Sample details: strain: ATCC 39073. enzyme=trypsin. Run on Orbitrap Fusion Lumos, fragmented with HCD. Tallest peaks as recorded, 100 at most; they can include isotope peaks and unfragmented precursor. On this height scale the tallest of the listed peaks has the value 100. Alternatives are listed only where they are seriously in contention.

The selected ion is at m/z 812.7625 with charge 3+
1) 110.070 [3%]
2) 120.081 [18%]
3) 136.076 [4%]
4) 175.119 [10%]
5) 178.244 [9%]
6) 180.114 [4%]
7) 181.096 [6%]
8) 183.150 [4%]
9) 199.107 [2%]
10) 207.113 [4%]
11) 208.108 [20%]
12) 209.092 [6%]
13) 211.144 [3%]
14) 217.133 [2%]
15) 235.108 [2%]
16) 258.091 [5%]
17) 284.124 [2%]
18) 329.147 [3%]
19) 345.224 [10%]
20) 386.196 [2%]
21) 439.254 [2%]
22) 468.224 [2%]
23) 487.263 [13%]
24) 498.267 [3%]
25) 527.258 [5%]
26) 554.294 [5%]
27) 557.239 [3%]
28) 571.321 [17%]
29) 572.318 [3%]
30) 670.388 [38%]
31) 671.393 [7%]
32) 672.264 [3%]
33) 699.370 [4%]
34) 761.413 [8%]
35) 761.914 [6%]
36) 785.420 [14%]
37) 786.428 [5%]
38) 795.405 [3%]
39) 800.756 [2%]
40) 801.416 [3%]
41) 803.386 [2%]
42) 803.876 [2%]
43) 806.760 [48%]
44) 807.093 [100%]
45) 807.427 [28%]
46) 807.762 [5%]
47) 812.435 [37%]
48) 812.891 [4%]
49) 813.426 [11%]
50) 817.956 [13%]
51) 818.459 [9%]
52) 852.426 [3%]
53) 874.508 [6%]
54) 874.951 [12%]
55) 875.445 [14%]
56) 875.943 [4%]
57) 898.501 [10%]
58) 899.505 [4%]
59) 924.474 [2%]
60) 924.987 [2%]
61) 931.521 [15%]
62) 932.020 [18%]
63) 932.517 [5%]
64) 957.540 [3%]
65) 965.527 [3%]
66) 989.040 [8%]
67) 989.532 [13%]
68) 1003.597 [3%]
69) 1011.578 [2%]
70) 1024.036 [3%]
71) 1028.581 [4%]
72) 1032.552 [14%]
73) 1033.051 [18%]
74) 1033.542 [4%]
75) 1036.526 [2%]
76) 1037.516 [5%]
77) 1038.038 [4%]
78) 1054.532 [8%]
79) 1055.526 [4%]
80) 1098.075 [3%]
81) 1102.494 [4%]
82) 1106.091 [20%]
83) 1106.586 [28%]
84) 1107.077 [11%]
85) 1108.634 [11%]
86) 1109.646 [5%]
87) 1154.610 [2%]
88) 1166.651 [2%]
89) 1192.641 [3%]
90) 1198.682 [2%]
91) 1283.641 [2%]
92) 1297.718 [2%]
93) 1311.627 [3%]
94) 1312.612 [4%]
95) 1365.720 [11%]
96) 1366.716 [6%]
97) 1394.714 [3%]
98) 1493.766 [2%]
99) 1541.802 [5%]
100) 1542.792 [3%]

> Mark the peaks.
- y1 +R, 175.119
- y3 +GL, 345.224
- y5 +PE, 571.321
- y6 +V, 670.388
- y7 +D, 785.420
- y8 +I, 898.501
- y9 +L, 1011.578
- y10 +P, 1108.634
- y12 +PC[Carbamidomethyl], 1365.720
- y13++ +R, 761.413
- y14++ +L, 817.956
- y15++ +L, 874.508
- y16++ +N, 931.521
- y17++ +D, 989.040
- y18++ +S, 1032.552
- y19++ +F, 1106.091
- y20++ +P, 1154.610
- y5-NH3, 554.294
- y18-NH3++, 1024.036
- b2-H2O, 208.108
- b2-NH3, 209.092
- b5-H2O, 557.239
- b6-NH3, 672.264
- b9-NH3, 1054.532
- b11-NH3, 1311.627
- b15-H2O++, 874.951
- b15-NH3++, 875.445
- b16-H2O++, 924.474
- b18-H2O++, 1037.516
- prec-H2O+++, 806.760
- prec-NH3+++, 807.093
- internal-PL-CO, 183.150
- internal-FS-CO, 207.113
- internal-PL, 211.144
- internal-FS, 235.108
- internal-PC[Carbamidomethyl], 258.091
- internal-PEG, 284.124
- internal-PLID, 439.254
- internal-PC[Carbamidomethyl]PL, 468.224
- imm F, 120.081
- y6 iso1, 671.393
- y13++ iso1, 761.914
- y7 iso1, 786.428
- prec-NH3+++ iso1, 807.427
- prec-NH3+++ iso2, 807.762
- y14++ iso1, 818.459
- b15-NH3++ iso1, 875.943
- y8 iso1, 899.505
- y16++ iso1, 932.020
- y16++ iso2, 932.517
- y18++ iso1, 1033.051
- b9-NH3 iso1, 1055.526
- y19++ iso1, 1106.586
- y10 iso1, 1109.646
- y12 iso1, 1366.716

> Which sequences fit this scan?
QPFSDNLLRPC[Carbamidomethyl]PLIDVPEGLR (99%)
Likely co-fragmented peptide: EAQVAVAVEVAGDVIR, 2+, precursor 813.45. Ions: b3 329.147, y9 957.540, y10 1028.581, y12 1198.682